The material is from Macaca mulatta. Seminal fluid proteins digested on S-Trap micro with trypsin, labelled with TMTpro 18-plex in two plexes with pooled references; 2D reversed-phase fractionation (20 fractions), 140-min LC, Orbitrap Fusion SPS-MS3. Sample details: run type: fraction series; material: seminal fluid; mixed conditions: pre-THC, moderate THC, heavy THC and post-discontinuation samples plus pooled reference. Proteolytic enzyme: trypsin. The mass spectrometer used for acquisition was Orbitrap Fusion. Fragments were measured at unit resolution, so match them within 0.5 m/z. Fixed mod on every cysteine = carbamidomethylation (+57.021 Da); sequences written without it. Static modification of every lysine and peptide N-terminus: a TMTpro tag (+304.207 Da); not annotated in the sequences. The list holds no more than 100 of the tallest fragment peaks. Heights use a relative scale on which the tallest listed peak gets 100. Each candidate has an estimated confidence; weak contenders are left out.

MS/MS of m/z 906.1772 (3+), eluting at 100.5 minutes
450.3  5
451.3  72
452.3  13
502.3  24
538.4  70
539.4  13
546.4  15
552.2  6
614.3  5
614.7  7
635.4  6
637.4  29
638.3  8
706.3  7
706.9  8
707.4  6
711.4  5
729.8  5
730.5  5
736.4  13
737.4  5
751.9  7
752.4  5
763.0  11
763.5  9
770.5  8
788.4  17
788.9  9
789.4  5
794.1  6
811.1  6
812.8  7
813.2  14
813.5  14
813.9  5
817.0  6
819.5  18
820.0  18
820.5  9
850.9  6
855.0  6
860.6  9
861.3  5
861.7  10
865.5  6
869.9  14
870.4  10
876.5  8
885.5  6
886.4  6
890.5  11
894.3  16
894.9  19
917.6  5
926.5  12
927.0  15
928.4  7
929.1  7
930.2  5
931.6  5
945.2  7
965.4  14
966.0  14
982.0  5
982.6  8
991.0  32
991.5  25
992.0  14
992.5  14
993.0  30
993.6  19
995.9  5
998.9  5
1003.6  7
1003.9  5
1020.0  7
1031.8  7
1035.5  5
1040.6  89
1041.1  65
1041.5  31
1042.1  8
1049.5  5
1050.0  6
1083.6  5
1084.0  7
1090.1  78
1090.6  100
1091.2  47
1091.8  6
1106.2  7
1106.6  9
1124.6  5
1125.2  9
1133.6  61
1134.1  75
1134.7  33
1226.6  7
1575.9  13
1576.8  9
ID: QLPGGQNQVSYVYLEVVSK (very high)
Chemical formula: C111[13C]14H200N26[15N]4O36; Theoretical neutral mass: 2715.5093 Da; Error: +0.2 ppm; Bond coverage: 10 of 18; From protein: Complement C5 (C5, F7GHV1); Protein's organism: Macaca mulatta; Precursor neutral mass: 2715.510 Da; Order taken from the database: Q1-L2, P3-Q6, N7-V9, S10-V12
Ion assignments: 451.3 = y1 | 538.4 = y2 | 637.4 = y3 | 736.4 = y4 | 865.5 = y5 | 546.4 = b2 | 885.5 = b6 | 1226.6 = b9 | 1575.9 = b12 | 788.4 = b12 2+ | 869.9 = b13 2+ | 927.0 = b14 2+ | 991.0 = b15 2+ | 1040.6 = b16 2+ | 1090.1 = b17 2+ | 1134.1 = b18 2+ | 452.3 = y1 iso1 | 539.4 = y2 iso1 | 638.3 = y3 iso1 | 737.4 = y4 iso1 | 1576.8 = b12 iso1